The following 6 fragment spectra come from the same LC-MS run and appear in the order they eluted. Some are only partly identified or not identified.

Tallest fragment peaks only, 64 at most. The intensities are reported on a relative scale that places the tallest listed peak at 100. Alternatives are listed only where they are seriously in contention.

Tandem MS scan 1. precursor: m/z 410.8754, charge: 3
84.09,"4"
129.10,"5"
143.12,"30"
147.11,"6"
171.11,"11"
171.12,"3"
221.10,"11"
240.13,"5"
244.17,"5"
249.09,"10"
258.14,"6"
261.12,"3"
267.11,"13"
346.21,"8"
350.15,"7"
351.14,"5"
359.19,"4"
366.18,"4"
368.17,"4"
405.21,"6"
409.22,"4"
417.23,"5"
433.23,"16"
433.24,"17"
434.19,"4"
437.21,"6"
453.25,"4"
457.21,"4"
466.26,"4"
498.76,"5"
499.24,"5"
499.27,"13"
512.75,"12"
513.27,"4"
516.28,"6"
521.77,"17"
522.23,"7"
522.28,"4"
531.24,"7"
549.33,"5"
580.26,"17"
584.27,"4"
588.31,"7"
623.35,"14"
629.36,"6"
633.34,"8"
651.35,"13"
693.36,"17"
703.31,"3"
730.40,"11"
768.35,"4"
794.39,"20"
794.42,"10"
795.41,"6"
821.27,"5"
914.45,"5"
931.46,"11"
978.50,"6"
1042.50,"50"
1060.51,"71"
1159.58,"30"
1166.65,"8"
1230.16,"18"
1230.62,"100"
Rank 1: AVEHTLM[+15.9949]SAQK
Confidence: fair
Matched peaks:
84.09,"4" <n/a>
129.10,"5" <y1-18>
143.12,"30" <a2>
147.11,"6" <y1>
171.11,"11" <b2>
171.12,"3" <n/a>
221.10,"11" <n/a>
240.13,"5" <n/a>
244.17,"5" <n/a>
249.09,"10" <n/a>
258.14,"6" <y2-17>
261.12,"3" <n/a>
267.11,"13" <n/a>
346.21,"8" <y3>
350.15,"7" <n/a>
351.14,"5" <n/a>
359.19,"4" <n/a>
366.18,"4" <n/a>
368.17,"4" <n/a>
405.21,"6" <n/a>
409.22,"4" <a4>
417.23,"5" <n/a>
433.23,"16" <n/a>
433.24,"17" <y4>
434.19,"4" <n/a>
437.21,"6" <b4>
453.25,"4" <n/a>
457.21,"4" <n/a>
466.26,"4" <n/a>
498.76,"5" <n/a>
499.24,"5" <n/a>
499.27,"13" <n/a>
512.75,"12" <n/a>
513.27,"4" <n/a>
516.28,"6" <y5-64>
521.77,"17" <n/a>
522.23,"7" <y9-17^2>
522.28,"4" <n/a>
531.24,"7" <n/a>
549.33,"5" <n/a>
580.26,"17" <n/a>
584.27,"4" <n/a>
588.31,"7" <n/a>
623.35,"14" <n/a>
629.36,"6" <y6-64>
633.34,"8" <b6-18>
651.35,"13" <b6>
693.36,"17" <y6>
703.31,"3" <n/a>
730.40,"11" <n/a>
768.35,"4" <n/a>
794.39,"20" <y7>
794.42,"10" <n/a>
795.41,"6" <n/a>
821.27,"5" <n/a>
914.45,"5" <y8-17>
931.46,"11" <y8>
978.50,"6" <n/a>
1042.50,"50" <y9-18>
1060.51,"71" <y9>
1159.58,"30" <y10>
1166.65,"8" <n/a>
1230.16,"18" <n/a>
1230.62,"100" <p>

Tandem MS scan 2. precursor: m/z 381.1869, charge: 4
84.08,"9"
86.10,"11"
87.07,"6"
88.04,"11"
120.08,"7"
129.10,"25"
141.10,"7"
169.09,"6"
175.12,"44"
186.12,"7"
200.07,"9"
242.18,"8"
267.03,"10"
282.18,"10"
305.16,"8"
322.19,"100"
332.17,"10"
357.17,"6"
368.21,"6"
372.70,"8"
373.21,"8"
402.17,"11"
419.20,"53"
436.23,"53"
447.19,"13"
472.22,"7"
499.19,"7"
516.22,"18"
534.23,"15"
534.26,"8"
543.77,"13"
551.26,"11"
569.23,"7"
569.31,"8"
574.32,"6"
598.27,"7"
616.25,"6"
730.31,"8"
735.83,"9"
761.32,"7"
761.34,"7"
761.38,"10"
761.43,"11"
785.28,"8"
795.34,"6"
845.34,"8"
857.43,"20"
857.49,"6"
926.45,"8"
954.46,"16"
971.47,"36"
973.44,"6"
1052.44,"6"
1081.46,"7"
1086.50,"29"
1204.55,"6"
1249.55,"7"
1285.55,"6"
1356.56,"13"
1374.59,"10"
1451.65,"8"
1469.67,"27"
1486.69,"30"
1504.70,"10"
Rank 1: [+57.0215]-LKEEKGDNDNFR
Confidence: speculative
Matched peaks:
84.08,"9" <n/a>
86.10,"11" <n/a>
87.07,"6" <n/a>
88.04,"11" <n/a>
120.08,"7" <F immonium>
129.10,"25" <n/a>
141.10,"7" <b2-18^2>
169.09,"6" <n/a>
175.12,"44" <y1>
186.12,"7" <internal-KG>
200.07,"9" <n/a>
242.18,"8" <n/a>
267.03,"10" <n/a>
282.18,"10" <b2-17>
305.16,"8" <y2-17>
322.19,"100" <y2>
332.17,"10" <n/a>
357.17,"6" <n/a>
368.21,"6" <n/a>
372.70,"8" <n/a>
373.21,"8" <n/a>
402.17,"11" <n/a>
419.20,"53" <y3-17>
436.23,"53" <y3>
447.19,"13" <n/a>
472.22,"7" <n/a>
499.19,"7" <n/a>
516.22,"18" <n/a>
534.23,"15" <y4-17>
534.26,"8" <n/a>
543.77,"13" <n/a>
551.26,"11" <y4>
569.23,"7" <n/a>
569.31,"8" <n/a>
574.32,"6" <n/a>
598.27,"7" <n/a>
616.25,"6" <n/a>
730.31,"8" <n/a>
735.83,"9" <n/a>
761.32,"7" <n/a>
761.34,"7" <n/a>
761.38,"10" <n/a>
761.43,"11" <n/a>
785.28,"8" <n/a>
795.34,"6" <n/a>
845.34,"8" <n/a>
857.43,"20" <b7>
857.49,"6" <n/a>
926.45,"8" <n/a>
954.46,"16" <b8-17>
971.47,"36" <b8>
973.44,"6" <n/a>
1052.44,"6" <n/a>
1081.46,"7" <n/a>
1086.50,"29" <b9>
1204.55,"6" <n/a>
1249.55,"7" <n/a>
1285.55,"6" <n/a>
1356.56,"13" <n/a>
1374.59,"10" <n/a>
1451.65,"8" <n/a>
1469.67,"27" <n/a>
1486.69,"30" <n/a>
1504.70,"10" <n/a>

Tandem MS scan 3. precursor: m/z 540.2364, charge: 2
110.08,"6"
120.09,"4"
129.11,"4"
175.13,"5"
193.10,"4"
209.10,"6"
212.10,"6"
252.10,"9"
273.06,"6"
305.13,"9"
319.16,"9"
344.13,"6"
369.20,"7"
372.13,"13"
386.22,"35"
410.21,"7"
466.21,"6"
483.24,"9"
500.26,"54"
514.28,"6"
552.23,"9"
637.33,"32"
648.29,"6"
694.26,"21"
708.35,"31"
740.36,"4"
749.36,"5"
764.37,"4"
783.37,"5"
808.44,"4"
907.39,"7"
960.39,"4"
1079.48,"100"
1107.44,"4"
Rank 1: C[+39.9949]EVAHNPNR
Confidence: fair
Matched peaks:
110.08,"6" <n/a>
120.09,"4" <n/a>
129.11,"4" <n/a>
175.13,"5" <n/a>
193.10,"4" <n/a>
209.10,"6" <n/a>
212.10,"6" <n/a>
252.10,"9" <n/a>
273.06,"6" <b2>
305.13,"9" <n/a>
319.16,"9" <y5^2>
344.13,"6" <a3>
369.20,"7" <n/a>
372.13,"13" <b3>
386.22,"35" <y3>
410.21,"7" <n/a>
466.21,"6" <n/a>
483.24,"9" <y4-17>
500.26,"54" <y4>
514.28,"6" <n/a>
552.23,"9" <n/a>
637.33,"32" <n/a>
648.29,"6" <n/a>
694.26,"21" <b6>
708.35,"31" <y6>
740.36,"4" <n/a>
749.36,"5" <n/a>
764.37,"4" <n/a>
783.37,"5" <n/a>
808.44,"4" <n/a>
907.39,"7" <n/a>
960.39,"4" <n/a>
1079.48,"100" <p>
1107.44,"4" <n/a>

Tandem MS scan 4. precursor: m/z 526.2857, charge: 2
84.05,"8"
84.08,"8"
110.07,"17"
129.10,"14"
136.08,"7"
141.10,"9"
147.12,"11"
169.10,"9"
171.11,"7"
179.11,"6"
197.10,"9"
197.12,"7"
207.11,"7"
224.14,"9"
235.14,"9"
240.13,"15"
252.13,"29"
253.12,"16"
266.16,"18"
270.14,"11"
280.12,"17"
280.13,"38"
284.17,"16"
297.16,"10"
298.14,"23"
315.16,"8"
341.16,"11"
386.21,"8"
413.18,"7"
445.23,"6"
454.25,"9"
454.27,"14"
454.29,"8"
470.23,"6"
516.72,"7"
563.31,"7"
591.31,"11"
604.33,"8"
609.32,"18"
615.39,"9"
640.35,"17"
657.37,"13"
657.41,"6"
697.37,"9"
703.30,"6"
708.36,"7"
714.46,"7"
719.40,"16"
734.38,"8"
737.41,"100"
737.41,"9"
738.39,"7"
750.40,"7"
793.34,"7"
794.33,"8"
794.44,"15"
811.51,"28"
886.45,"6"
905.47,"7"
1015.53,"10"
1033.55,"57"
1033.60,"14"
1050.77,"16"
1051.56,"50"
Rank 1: [+57.0215]-EKPWGIHK
Confidence: tentative
Alternatives: EK[+57.0215]PWGIHK, speculative; E[+57.0215]KPWGIHK, speculative
Matched peaks (best match):
84.05,"8" <n/a>
84.08,"8" <n/a>
110.07,"17" <H immonium>
129.10,"14" <y1-18>
136.08,"7" <n/a>
141.10,"9" <n/a>
147.12,"11" <n/a>
169.10,"9" <n/a>
171.11,"7" <n/a>
179.11,"6" <n/a>
197.10,"9" <n/a>
197.12,"7" <n/a>
207.11,"7" <n/a>
224.14,"9" <n/a>
235.14,"9" <n/a>
240.13,"15" <n/a>
252.13,"29" <n/a>
253.12,"16" <n/a>
266.16,"18" <y2-18>
270.14,"11" <n/a>
280.12,"17" <n/a>
280.13,"38" <n/a>
284.17,"16" <y2>
297.16,"10" <b2-18>
298.14,"23" <b2-17>
315.16,"8" <b2>
341.16,"11" <internal-PWG>
386.21,"8" <n/a>
413.18,"7" <n/a>
445.23,"6" <n/a>
454.25,"9" <internal-PWGI>
454.27,"14" <y4>
454.29,"8" <n/a>
470.23,"6" <n/a>
516.72,"7" <n/a>
563.31,"7" <n/a>
591.31,"11" <n/a>
604.33,"8" <n/a>
609.32,"18" <n/a>
615.39,"9" <n/a>
640.35,"17" <y5>
657.37,"13" <n/a>
657.41,"6" <n/a>
697.37,"9" <n/a>
703.30,"6" <n/a>
708.36,"7" <n/a>
714.46,"7" <n/a>
719.40,"16" <n/a>
734.38,"8" <n/a>
737.41,"100" <y6>
737.41,"9" <n/a>
738.39,"7" <n/a>
750.40,"7" <b6-18>
793.34,"7" <n/a>
794.33,"8" <n/a>
794.44,"15" <n/a>
811.51,"28" <n/a>
886.45,"6" <n/a>
905.47,"7" <b7>
1015.53,"10" <n/a>
1033.55,"57" <n/a>
1033.60,"14" <n/a>
1050.77,"16" <n/a>
1051.56,"50" <p>

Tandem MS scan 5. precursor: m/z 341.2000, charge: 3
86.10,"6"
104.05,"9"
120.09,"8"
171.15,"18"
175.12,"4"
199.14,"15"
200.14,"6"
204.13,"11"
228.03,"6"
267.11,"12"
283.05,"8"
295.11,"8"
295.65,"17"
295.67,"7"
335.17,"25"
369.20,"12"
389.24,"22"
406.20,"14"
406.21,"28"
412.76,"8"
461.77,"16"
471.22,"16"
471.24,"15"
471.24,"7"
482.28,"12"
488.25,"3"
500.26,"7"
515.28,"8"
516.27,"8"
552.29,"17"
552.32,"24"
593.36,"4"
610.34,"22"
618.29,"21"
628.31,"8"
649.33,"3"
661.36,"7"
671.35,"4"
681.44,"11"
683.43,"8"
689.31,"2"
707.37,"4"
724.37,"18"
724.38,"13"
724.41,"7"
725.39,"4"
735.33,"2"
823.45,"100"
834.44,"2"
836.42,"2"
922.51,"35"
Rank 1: VVVNQLH[+57.0215]R
Confidence: good
PTMs: carbamidomethylation on H7
Matched intensity: 39%
Bond coverage: 7 of 7
Matched peaks:
86.10,"6" <L/I immonium>
104.05,"9" <n/a>
120.09,"8" <n/a>
171.15,"18" <a2>
175.12,"4" <y1>
199.14,"15" <b2>
200.14,"6" <n/a>
204.13,"11" <n/a>
228.03,"6" <n/a>
267.11,"12" <n/a>
283.05,"8" <n/a>
295.11,"8" <n/a>
295.65,"17" <n/a>
295.67,"7" <n/a>
335.17,"25" <n/a>
369.20,"12" <y2>
389.24,"22" <n/a>
406.20,"14" <n/a>
406.21,"28" <n/a>
412.76,"8" <n/a>
461.77,"16" <y7^2>
471.22,"16" <n/a>
471.24,"15" <n/a>
471.24,"7" <n/a>
482.28,"12" <y3>
488.25,"3" <n/a>
500.26,"7" <n/a>
515.28,"8" <n/a>
516.27,"8" <n/a>
552.29,"17" <n/a>
552.32,"24" <n/a>
593.36,"4" <n/a>
610.34,"22" <y4>
618.29,"21" <n/a>
628.31,"8" <n/a>
649.33,"3" <n/a>
661.36,"7" <n/a>
671.35,"4" <n/a>
681.44,"11" <n/a>
683.43,"8" <n/a>
689.31,"2" <n/a>
707.37,"4" <n/a>
724.37,"18" <n/a>
724.38,"13" <y5>
724.41,"7" <n/a>
725.39,"4" <n/a>
735.33,"2" <n/a>
823.45,"100" <y6>
834.44,"2" <n/a>
836.42,"2" <n/a>
922.51,"35" <y7>

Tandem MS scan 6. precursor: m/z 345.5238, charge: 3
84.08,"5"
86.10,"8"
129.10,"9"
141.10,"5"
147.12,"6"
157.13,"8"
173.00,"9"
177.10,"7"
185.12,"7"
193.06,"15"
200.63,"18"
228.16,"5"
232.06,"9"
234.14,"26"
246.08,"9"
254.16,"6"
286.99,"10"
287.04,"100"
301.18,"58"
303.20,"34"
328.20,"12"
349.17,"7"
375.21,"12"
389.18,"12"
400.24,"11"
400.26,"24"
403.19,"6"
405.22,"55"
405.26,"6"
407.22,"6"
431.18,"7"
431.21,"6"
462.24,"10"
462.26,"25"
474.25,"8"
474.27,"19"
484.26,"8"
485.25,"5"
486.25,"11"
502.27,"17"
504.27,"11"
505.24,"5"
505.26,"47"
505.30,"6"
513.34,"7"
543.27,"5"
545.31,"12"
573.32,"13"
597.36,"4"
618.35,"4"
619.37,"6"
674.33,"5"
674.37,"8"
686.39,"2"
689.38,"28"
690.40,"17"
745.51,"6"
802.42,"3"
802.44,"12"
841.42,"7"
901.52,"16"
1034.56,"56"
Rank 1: KIMEALDSK
Confidence: tentative
Matched peaks:
84.08,"5" <n/a>
86.10,"8" <L/I immonium>
129.10,"9" <y1-18>
141.10,"5" <n/a>
147.12,"6" <n/a>
157.13,"8" <n/a>
173.00,"9" <n/a>
177.10,"7" <n/a>
185.12,"7" <n/a>
193.06,"15" <n/a>
200.63,"18" <n/a>
228.16,"5" <n/a>
232.06,"9" <n/a>
234.14,"26" <y2>
246.08,"9" <n/a>
254.16,"6" <n/a>
286.99,"10" <n/a>
287.04,"100" <n/a>
301.18,"58" <n/a>
303.20,"34" <n/a>
328.20,"12" <n/a>
349.17,"7" <y3>
375.21,"12" <n/a>
389.18,"12" <n/a>
400.24,"11" <n/a>
400.26,"24" <n/a>
403.19,"6" <n/a>
405.22,"55" <n/a>
405.26,"6" <n/a>
407.22,"6" <n/a>
431.18,"7" <n/a>
431.21,"6" <n/a>
462.24,"10" <n/a>
462.26,"25" <y4>
474.25,"8" <n/a>
474.27,"19" <a4>
484.26,"8" <b4-18>
485.25,"5" <b4-17>
486.25,"11" <n/a>
502.27,"17" <b4>
504.27,"11" <n/a>
505.24,"5" <n/a>
505.26,"47" <n/a>
505.30,"6" <n/a>
513.34,"7" <n/a>
543.27,"5" <n/a>
545.31,"12" <n/a>
573.32,"13" <b5>
597.36,"4" <n/a>
618.35,"4" <n/a>
619.37,"6" <n/a>
674.33,"5" <n/a>
674.37,"8" <n/a>
686.39,"2" <b6>
689.38,"28" <n/a>
690.40,"17" <n/a>
745.51,"6" <n/a>
802.42,"3" <n/a>
802.44,"12" <n/a>
841.42,"7" <n/a>
901.52,"16" <n/a>
1034.56,"56" <p>

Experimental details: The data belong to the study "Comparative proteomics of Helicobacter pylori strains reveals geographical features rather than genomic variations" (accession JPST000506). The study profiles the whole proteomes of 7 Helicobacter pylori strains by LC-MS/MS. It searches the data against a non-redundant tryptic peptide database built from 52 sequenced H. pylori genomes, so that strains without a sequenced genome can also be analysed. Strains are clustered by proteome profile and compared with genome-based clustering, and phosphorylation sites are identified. Conditions of this sample: organism: Helicobacter pylori. The digest was prepared with trypsin.